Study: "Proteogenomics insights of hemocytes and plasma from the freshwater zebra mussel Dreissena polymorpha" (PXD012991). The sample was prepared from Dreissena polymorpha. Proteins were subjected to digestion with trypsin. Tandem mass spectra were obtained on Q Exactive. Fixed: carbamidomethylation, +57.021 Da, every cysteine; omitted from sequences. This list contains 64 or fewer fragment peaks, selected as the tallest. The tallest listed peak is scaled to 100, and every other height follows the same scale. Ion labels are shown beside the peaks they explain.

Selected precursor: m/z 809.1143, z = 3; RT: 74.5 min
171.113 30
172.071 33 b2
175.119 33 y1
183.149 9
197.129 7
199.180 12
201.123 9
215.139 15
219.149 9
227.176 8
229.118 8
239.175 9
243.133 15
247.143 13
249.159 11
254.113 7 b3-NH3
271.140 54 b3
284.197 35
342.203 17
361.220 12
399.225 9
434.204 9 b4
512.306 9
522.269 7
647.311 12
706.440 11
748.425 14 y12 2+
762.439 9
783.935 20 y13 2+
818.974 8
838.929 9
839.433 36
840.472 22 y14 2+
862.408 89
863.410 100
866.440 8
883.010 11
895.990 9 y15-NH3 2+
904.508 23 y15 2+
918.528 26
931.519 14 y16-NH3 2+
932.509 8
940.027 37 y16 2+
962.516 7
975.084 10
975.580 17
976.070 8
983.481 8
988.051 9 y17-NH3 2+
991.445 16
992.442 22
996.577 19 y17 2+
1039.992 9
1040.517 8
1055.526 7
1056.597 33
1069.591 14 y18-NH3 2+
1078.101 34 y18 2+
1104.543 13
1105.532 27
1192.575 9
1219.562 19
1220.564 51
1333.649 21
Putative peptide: NGVYLAQLAHFMAPTRVPLK(+43.01)R (0.30)
Precursor neutral mass: 2424.321 Da